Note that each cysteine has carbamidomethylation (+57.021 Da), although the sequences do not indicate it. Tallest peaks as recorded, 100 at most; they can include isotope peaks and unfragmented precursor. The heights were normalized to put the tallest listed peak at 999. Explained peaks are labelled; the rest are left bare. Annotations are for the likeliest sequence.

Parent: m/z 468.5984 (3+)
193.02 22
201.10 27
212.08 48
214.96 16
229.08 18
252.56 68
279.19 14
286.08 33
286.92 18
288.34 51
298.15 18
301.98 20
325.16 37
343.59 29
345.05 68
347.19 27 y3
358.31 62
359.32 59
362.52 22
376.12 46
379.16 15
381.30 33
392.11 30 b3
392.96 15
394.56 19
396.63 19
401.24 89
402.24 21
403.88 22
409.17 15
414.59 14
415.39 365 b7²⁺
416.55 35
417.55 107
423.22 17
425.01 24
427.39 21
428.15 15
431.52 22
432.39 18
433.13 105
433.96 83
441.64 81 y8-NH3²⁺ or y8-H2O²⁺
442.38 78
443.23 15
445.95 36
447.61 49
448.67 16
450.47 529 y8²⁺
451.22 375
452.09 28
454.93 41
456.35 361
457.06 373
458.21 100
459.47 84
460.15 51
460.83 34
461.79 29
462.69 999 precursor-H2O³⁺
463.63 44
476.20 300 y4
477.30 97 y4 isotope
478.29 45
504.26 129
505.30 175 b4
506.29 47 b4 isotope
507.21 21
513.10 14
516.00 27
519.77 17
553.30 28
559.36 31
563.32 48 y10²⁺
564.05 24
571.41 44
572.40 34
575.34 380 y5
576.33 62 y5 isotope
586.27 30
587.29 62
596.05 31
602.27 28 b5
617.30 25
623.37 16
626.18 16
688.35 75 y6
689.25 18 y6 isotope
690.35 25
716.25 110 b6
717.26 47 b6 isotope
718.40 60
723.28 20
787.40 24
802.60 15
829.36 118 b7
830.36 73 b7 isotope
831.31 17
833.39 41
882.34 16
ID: YDLIPNLVETVK
ID confidence: confident
Close rivals: -
Mods: none | Molecular formula: C65H106N14O20 | Calculated monoisotopic mass: 1402.7708 Da | Intensity explained: 48% | Bonds covered: 8 of 11 | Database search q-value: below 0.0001 | Observed mass: 1402.773 Da

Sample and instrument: The specimen is from Eubacterium limosum. Conditions of this sample: strain: ATCC 8486; genome: CP019962.1; material: cells; treatment: gamma-butyrobetaine as growth substrate; dose: 50 mM; medium: defined anaerobic low salt medium. Proteins were cut into peptides with trypsin. MS/MS acquired on Orbitrap Fusion. MS2 resolution: low (0.5 m/z tolerance).